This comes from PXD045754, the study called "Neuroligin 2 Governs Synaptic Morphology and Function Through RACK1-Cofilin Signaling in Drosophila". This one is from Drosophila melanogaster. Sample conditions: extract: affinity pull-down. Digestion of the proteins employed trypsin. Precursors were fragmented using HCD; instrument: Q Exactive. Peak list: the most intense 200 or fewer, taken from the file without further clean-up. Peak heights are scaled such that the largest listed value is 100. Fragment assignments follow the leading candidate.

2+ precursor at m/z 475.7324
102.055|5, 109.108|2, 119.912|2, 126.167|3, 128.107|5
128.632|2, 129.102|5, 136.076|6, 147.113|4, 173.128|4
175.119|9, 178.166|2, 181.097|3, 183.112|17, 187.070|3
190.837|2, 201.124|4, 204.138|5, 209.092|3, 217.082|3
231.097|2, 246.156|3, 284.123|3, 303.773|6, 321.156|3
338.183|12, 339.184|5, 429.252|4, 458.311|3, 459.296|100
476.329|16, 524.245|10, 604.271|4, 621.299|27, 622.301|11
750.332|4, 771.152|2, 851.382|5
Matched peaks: y1 at 175.119; y2 at 338.183; y4 at 524.245; y5 at 621.299; y6 at 750.332; y7 at 851.382; b2 at 201.124; y2-NH3 at 321.156; y5-NH3 at 604.271; b2-H2O at 183.112; a2 at 173.128; internal-EPG at 284.123; imm. E at 102.055; imm. Y at 136.076; y2 13C at 339.184; y5 13C at 622.301
Possible sequences:
  VTEPGEYR	99%
Modifications: none; Chemical formula: C41H63N11O15; Theoretical neutral mass: 949.4505 Da; Bonds covered: 6 of 7; Order taken from the database: G5-E6